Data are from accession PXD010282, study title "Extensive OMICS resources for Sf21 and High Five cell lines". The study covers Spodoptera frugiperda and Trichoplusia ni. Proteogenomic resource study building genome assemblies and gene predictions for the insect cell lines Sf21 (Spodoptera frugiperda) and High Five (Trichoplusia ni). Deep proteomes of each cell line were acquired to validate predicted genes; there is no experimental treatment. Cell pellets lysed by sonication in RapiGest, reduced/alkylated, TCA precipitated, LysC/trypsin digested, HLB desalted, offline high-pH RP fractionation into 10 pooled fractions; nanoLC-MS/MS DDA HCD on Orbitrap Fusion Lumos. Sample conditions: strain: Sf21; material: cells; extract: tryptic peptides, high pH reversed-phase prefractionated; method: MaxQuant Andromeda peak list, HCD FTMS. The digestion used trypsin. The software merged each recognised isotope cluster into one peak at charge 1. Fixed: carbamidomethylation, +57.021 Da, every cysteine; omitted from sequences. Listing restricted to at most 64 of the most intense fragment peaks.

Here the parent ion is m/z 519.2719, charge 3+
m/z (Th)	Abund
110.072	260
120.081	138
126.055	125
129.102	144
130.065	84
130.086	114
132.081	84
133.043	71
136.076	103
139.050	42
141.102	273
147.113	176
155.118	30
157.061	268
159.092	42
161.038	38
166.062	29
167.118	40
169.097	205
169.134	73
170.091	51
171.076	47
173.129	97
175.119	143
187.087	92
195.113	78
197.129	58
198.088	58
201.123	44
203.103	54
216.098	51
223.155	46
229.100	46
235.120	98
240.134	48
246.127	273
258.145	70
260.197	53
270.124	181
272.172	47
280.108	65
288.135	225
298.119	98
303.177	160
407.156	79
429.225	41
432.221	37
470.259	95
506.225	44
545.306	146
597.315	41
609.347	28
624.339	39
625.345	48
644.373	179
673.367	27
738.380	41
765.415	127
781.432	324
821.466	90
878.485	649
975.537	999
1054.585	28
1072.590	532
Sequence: EWPAPPPHVIEQR, probability 99%
Precursor error: -0.3 ppm
Intensity explained: 58%
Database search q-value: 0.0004
Order not shown by the fragments: E1-A4
Marked peaks: Imm-H 110.072, PA-CO internal 141.102, Imm-W 159.092, PP-CO internal 167.118, PA internal 169.097, y_1 175.119, PP internal 195.113, PH internal 235.120, a_2 288.135, b_2-H2O 298.119, y_2 303.177, PPPH internal 429.225, y_3 432.221, VIEQ internal 470.259, y_4 545.306, PAPPPH internal 597.315, y_5 644.373, PPHVIE internal 673.367, y_6 781.432, y_7 878.485, y_8 975.537, y_9-H2O 1054.585, y_9 1072.590